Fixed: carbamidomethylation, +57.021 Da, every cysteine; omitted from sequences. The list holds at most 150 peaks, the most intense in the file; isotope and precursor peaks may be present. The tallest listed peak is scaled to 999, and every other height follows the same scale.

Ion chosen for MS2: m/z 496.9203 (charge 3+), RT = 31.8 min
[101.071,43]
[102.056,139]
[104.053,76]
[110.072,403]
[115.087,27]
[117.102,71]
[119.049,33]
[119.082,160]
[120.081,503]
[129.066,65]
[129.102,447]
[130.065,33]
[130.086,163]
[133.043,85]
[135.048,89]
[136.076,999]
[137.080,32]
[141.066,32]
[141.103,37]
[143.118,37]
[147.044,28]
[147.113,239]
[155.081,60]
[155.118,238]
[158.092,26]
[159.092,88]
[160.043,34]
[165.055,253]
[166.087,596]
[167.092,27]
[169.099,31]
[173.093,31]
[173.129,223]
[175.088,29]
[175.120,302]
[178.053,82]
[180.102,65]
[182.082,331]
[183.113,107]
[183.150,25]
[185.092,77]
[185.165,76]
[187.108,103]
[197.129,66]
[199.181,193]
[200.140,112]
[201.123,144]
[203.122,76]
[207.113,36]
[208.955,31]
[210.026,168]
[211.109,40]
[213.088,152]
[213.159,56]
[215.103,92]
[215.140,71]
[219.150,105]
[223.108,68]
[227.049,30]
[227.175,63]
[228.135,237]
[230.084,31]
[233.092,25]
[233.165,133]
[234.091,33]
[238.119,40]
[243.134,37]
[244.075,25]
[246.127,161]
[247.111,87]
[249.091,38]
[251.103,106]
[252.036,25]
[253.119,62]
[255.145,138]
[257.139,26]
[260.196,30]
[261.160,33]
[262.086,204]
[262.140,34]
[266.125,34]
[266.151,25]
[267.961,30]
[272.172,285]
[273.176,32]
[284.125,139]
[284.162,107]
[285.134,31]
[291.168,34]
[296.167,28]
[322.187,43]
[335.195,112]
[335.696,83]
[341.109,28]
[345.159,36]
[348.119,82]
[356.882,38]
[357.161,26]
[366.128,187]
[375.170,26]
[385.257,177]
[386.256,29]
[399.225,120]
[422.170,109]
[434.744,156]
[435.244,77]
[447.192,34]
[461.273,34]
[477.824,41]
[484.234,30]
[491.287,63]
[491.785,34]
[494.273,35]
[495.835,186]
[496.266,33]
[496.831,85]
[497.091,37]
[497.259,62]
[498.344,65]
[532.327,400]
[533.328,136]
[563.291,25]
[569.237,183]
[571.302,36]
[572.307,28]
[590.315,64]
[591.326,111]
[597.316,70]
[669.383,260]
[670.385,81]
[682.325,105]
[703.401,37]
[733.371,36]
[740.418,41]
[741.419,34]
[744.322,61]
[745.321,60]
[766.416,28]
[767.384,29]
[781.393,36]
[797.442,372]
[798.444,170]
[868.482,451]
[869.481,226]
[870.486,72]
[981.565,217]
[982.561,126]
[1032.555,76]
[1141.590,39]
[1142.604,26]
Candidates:
1. VM[+15.9949]TCLAGAHFLPR - 99%
PTMs: oxidation on M2; Mass error: +0.9 ppm; Share of listed intensity explained: 36%; Bond coverage: 11 of 12; Protein: Dynein axonemal heavy chain 2 (DNAH2, Q9P225); Protein positions: 561-573; Organism: Homo sapiens; Precursor neutral mass: 1487.739 Da; Order not fixed by the main ion series: V1-M2
Identified fragments:
ion	m/z
y1+	175.120
y2+	272.172
y3+	385.257
y4+	532.327
y5+	669.383
y5++	335.195
y6+	740.418
y7+	797.442
y7++	399.225
y8+	868.482
y8++	434.744
y9+	981.565
y9++	491.287
y10+	1141.590
y10++	571.302
b2+	247.111
y1-NH3+	158.092
y2-NH3+	255.145
b2-CH4SO+	183.113
b3-CH4SO+	284.162
internal GAH	266.125
internal CLA	345.159
internal TCL-H2O	357.161
internal TCL	375.170
imm(M)	104.053
imm(H)	110.072
imm(F)	120.081
imm(C(cam))	133.043
y2+ isotope	273.176
y5++ isotope	335.696
y8++ isotope	435.244
y9++ isotope	491.785
y4+ isotope	533.328
y5+ isotope	670.385
y6+ isotope	741.419
y7+ isotope	798.444
y8+ isotope	869.481
y8+ 2nd isotope	870.486
y9+ isotope	982.561

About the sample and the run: Sample from Homo sapiens. The sample: material: ejaculated spermatozoa. The peptides result from digestion with trypsin. The experiment used HCD for fragmentation.